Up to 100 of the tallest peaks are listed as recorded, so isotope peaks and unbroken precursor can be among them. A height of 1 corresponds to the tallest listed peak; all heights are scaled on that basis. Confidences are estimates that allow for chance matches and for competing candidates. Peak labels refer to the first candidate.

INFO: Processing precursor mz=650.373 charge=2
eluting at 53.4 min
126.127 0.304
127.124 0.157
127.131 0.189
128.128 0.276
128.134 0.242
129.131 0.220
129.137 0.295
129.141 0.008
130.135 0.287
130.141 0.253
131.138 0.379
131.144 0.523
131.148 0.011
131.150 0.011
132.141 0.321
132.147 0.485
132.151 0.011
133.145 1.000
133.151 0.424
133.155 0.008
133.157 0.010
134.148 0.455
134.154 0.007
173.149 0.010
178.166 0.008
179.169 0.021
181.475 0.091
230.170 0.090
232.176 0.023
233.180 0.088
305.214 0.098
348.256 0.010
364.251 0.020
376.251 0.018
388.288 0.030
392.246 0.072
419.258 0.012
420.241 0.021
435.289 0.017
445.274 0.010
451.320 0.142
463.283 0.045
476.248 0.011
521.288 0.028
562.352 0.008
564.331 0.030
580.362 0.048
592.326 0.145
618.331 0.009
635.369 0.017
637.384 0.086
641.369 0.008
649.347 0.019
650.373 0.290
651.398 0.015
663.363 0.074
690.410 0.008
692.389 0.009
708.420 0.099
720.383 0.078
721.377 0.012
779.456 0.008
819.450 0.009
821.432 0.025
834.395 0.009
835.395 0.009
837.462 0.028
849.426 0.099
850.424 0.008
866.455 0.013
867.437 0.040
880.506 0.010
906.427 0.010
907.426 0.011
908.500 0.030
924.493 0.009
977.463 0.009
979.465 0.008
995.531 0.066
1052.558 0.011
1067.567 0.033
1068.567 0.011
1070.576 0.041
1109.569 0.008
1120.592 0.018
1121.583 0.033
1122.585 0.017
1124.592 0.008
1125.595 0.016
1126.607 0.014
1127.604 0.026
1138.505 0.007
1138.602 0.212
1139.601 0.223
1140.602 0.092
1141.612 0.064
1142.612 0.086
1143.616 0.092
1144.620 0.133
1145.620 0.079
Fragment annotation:
133.145 tag reporter
131.144 tag reporter
132.147 tag reporter
134.148 tag reporter
133.151 tag reporter
131.138 tag reporter
132.141 tag reporter
126.127 tag reporter
129.137 tag reporter
650.373 precursor²⁺
130.135 tag reporter
128.128 tag reporter
130.141 tag reporter
128.134 tag reporter
129.131 tag reporter
127.131 tag reporter
127.124 tag reporter
592.326 b3
451.320 y1
708.420 y4
849.426 b6
305.214 cleaved tag
637.384 y3
720.383 b5
663.363 b4
392.246 b1
580.362 y2
463.283 b2
564.331 a3
908.500 y6
837.462 y5
821.432 a6
364.251 a1
435.289 a2
635.369 a4
131.150 tag reporter
131.148 tag reporter
132.151 tag reporter
445.274 b2-H2O
133.157 tag reporter
692.389 a5
819.450 y5-H2O
641.369 precursor-H2O²⁺
129.141 tag reporter
850.424 b6 13C
690.410 y4-H2O
562.352 y2-H2O
133.155 tag reporter
134.154 tag reporter
Putative peptide: [TMTpro]-SAEAGEK[TMTpro], 99%
Mods: a TMTpro tag on the N-terminus and a TMTpro tag on K7
Matched intensity: 79%
Backbone bonds with an ion: 6 of 6
Protein match: Intermembrane lipid transfer protein VPS13C (Vps13c, Q8BX70)
Position in protein: 463-469
Precursor neutral mass: 1298.731 Da

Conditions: Species in the dataset: Homo sapiens and Mus musculus. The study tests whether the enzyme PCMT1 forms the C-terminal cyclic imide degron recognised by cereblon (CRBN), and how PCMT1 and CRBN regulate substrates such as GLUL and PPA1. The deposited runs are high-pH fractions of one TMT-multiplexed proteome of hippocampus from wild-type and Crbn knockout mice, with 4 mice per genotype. The sample: run type: fraction series; material: hippocampus; tmt channels: wild type and Crbn knockout mice (4 each); fraction: 10. Protease used: trypsin. Instrument and fragmentation method: Orbitrap Eclipse, HCD.